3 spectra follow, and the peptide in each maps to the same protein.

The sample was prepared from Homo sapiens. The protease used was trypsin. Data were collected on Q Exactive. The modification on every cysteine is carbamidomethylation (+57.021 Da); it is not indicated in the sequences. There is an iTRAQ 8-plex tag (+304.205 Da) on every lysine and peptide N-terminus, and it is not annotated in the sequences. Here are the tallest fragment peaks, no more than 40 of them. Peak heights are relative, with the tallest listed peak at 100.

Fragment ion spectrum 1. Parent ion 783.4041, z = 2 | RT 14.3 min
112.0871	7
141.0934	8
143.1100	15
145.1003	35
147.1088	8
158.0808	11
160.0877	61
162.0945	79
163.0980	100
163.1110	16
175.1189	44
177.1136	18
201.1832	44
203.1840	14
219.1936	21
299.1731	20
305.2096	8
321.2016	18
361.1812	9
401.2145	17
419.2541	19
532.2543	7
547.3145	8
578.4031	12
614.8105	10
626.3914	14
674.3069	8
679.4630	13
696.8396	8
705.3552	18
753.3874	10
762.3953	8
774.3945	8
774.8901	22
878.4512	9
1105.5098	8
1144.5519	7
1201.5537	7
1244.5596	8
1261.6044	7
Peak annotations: 175.12 (y1+ +R), 401.21 (y3+ +PE), 419.25 (b1+ +N), 547.31 (b2+ +Q), 878.45 (b5+ +TTE), 774.39 (parent-H2O++), 774.89 (parent-NH3++), 112.09 (imm. R-NH3)
Proposed peptide: NQTTEMRPER
Confidence: very high

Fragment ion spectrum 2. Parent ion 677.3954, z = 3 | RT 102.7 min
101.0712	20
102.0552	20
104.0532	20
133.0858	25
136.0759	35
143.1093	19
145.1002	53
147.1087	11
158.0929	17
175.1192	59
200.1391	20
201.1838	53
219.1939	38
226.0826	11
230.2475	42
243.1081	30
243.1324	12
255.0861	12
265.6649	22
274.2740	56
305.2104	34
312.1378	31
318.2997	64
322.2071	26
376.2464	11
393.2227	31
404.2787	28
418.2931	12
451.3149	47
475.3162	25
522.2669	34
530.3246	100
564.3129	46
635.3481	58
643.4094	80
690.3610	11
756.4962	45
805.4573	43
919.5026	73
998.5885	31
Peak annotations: 175.12 (y1+ +R), 393.22 (y3+ +AF), 522.27 (y4+ +E), 635.35 (y5+ +I), 805.46 (y7+ +GI), 919.50 (y8+ +N), 530.32 (b2+ +PQ), 643.41 (b3+ +L), 756.50 (b4+ +L), 998.59 (b6+ +QN), 158.09 (y1-NH3+), 243.11 (QN internal), 243.13 (IE internal), 101.07 (imm. Q), 102.06 (imm. E), 305.21 (intact tag)
Proposed peptide: PQLLQNINGIIEAFR
Confidence: very high

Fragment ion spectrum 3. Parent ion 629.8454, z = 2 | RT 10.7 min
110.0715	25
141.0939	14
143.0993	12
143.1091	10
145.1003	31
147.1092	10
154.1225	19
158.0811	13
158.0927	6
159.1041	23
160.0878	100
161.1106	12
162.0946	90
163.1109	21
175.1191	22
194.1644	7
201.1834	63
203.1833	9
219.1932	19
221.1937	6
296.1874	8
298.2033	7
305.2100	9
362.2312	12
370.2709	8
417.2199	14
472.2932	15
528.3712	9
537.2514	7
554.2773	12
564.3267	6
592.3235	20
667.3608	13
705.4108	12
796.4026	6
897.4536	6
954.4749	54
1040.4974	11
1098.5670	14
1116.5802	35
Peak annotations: 175.12 (y1+ +R), 417.22 (y4+ +GQG), 554.28 (y5+ +H), 667.36 (y6+ +I), 796.40 (y7+ +E), 897.45 (y8+ +T), 362.23 (b1+ +G), 592.32 (b3+ +TE), 705.41 (b4+ +I), 158.09 (y1-NH3+), 537.25 (y5-NH3+), 564.33 (a3+), 110.07 (imm. H), 305.21 (intact tag)
Proposed peptide: GTEIHGQGR
Confidence: very high

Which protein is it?
Cornulin (CRNN, Q9UBG3).

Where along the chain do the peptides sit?
PQLLQNINGIIEAFR (2-16), NQTTEMRPER (201-210), GTEIHGQGR (327-335).

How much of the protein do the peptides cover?
The coverage comes to 34 of 495 residues, or 7%.